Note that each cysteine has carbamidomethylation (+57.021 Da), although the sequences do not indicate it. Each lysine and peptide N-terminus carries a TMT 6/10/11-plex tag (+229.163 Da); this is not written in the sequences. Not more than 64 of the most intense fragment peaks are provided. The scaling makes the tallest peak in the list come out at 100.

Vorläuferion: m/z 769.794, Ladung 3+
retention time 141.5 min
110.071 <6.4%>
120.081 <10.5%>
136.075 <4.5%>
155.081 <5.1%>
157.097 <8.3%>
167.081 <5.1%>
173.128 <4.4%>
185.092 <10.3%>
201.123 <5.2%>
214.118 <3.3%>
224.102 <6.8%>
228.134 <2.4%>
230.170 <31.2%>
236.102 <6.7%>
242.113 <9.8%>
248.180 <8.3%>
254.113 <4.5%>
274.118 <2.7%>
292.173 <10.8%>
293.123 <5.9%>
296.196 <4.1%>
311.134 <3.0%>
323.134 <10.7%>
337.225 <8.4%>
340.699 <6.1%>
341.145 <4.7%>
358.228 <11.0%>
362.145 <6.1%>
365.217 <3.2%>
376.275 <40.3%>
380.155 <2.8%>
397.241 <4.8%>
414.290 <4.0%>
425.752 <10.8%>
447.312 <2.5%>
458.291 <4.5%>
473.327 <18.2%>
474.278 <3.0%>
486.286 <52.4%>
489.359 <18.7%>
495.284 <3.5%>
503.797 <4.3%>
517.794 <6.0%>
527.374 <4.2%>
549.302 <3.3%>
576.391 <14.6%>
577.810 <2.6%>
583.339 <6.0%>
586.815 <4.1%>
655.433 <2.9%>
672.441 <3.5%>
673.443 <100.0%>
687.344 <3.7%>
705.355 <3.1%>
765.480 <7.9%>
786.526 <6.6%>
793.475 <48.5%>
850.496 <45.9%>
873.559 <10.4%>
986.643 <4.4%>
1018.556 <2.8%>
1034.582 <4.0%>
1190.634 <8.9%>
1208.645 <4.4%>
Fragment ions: 376.28 -> y1 +K; 489.36 -> y2 +L; 576.39 -> y3 +S; 673.44 -> y4 +P; 337.23 -> y4^2; 786.53 -> y5 +L; 873.56 -> y6 +S; 986.64 -> y7 +L; 358.23 -> b1 +Q; 486.29 -> b2 +Q; 583.34 -> b3 +P; 793.48 -> b5 +PL; 850.50 -> b6 +G; 1034.58 -> b8 +PS; 1208.65 -> b10 +SS; 655.43 -> y4-H2O; 1190.63 -> b10-H2O; 458.29 -> a2; 765.48 -> a5; 155.08 -> int. GP; 157.10 -> int. PS-CO; 167.08 -> int. PS-H2O; 173.13 -> int. SL-CO; 185.09 -> int. PS; 201.12 -> int. SL; 224.10 -> int. GPS-H2O; 242.11 -> int. GPS; 365.22 -> int. PPLG; 549.30 -> int. PPLGPS; 230.17 -> cleaved tag
Proposed peptide: QQPPLGPSSSLLSLPSLK - 99%
PTMs: only the fixed ones
Molecular formula: C99[13C]8H181N23[15N]2O30
Monoisotopic mass: 2306.3615 Da
Share of listed intensity explained: 73%
Bond coverage: 14 of 17
From protein: TBC1 domain family member 10B (Tbc1d10b, Q8BHL3)
Organism: Mus musculus
Precursor neutral mass: 2306.360 Da

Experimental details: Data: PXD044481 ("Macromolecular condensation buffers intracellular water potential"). Species of origin: Mus musculus. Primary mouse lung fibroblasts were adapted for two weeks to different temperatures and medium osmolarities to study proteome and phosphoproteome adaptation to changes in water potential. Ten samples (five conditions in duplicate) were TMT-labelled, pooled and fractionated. Sample details: material: primary lung fibroblasts; tmt channels: control, hypoosmotic, hyperosmotic, low temperature, high temperature (duplicates) mixed in one run. Peptides were generated by digestion with trypsin. Fragment spectra were generated by HCD and measured on Q Exactive.